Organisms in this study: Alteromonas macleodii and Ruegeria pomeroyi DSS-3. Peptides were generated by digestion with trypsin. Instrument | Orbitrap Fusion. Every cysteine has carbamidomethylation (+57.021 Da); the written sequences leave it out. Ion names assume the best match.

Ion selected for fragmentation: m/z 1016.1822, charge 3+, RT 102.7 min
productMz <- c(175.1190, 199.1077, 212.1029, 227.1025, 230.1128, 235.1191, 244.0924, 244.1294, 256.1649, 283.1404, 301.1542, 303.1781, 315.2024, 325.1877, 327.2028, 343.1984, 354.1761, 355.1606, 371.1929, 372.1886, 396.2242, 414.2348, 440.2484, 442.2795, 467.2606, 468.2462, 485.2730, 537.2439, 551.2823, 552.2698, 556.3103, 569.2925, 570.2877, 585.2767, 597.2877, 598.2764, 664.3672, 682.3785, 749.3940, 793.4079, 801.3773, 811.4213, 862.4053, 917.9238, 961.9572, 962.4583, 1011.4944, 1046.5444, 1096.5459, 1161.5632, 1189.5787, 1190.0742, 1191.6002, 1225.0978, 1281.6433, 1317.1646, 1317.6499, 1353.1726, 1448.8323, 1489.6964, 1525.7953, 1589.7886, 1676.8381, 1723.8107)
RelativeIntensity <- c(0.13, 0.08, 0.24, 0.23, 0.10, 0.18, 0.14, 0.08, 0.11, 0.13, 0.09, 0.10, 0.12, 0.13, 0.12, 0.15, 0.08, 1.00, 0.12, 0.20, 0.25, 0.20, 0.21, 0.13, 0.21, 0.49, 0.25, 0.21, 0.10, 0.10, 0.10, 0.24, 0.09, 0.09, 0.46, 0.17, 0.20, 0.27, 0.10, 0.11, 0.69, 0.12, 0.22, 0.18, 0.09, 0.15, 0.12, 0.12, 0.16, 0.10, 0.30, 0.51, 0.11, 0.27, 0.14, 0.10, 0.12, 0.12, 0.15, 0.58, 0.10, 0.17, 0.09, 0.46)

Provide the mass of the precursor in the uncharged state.
By the relation M = (m/z − 1.00728) × 3, M is 3045.525 Da.

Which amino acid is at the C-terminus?
Arginine, i.e. R.

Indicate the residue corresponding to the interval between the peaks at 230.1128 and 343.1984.
Subtraction gives 113.0856, which matches the residue mass of leucine or isoleucine (L/I) (113.0841).

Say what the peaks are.
1489.70  y14
1190.07  y23²⁺ isotope
1723.81  y16
1189.58  y23²⁺
1225.10  y24²⁺
396.22  b5-H2O
485.27  b6
212.10  b3-H2O
862.41  y16²⁺
467.26  b6-H2O
414.23  b5
372.19  y7-H2O²⁺
917.92  y17-NH3²⁺
1096.55  y21²⁺
962.46  y18²⁺ isotope
343.20  b4
244.09  internal-GEG
1281.64  y25²⁺
325.19  b4-H2O
175.12  y1
1046.54  y10
371.19  internal-LAGE
327.20  internal-AIAA
1011.49  y19²⁺
315.20  a4
256.16  internal-AIA
230.11  b3
303.18  y3
1161.56  y11
1317.16  y26²⁺
961.96  y18²⁺

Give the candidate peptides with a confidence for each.
ASAIAALAGEGIVAQPHPACDTALEVTEGAR
How sure: high

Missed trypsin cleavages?
No missed sites.